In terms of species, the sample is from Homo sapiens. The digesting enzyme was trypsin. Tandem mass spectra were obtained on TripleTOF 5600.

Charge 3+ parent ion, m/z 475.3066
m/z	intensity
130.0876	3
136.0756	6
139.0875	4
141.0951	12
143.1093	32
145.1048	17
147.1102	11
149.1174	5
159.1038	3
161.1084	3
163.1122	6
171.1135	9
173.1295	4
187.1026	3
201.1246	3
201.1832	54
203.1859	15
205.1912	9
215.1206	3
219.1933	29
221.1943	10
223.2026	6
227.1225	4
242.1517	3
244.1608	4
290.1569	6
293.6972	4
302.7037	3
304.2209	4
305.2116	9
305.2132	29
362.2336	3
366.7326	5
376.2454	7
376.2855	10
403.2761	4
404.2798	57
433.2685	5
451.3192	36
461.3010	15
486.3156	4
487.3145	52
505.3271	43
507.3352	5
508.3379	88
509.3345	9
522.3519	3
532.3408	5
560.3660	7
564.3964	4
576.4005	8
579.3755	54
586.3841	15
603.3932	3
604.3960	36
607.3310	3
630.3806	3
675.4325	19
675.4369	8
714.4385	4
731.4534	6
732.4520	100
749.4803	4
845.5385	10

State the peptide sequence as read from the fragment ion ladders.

The 3+ precursor ion, m/z 475.3066, has neutral mass 1422.898 Da.

From the C-terminus, the y series, with water plus one proton (19.018) as its origin:
y1 451.3192: +432.3014 = K(+304.21)
y2 508.3379: +57.0187 = G
y3 579.3755: +71.0376 = A
y5 749.4803: +170.1048 = perhaps A + V, or G + L/I (order unknown)
Difference between MH+ and the last y ion: 674.42 = an unread stretch

From a start of one proton (1.007), the b ions read from the N-terminal end:
b1 404.2798: +403.2725 = V with the terminal +304.21
b2 505.3271: +101.0473 = T
b3 604.3960: +99.0689 = V
b4 675.4325: +71.0365 = A
b5 732.4520: +57.0195 = G
b6 845.5385: +113.0865 = L/I
MH+ less water exceeds the last b ion by 560.36, corresponding to perhaps K(+304.21) + Q (order unknown)

matched_peptide = [iTRAQ8plex]-VTVAGLAGK[iTRAQ8plex]; calculated_mass = 1422.902 Da. These steps cannot tell L from I.

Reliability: 99%
Explained peaks:
VA internal	171.11
TV-CO internal	173.13
TV internal	201.12
AGL internal	242.15
tag ion	305.21
y5-NH3^2	366.73
a1	376.29
b1	404.28
y1	451.32
b2-H2O	487.31
b2	505.33
y2	508.34
a3	576.40
y3	579.38
b3-H2O	586.38
b3	604.40
b4	675.43
b5-H2O	714.44
b5	732.45
y5	749.48
b6	845.54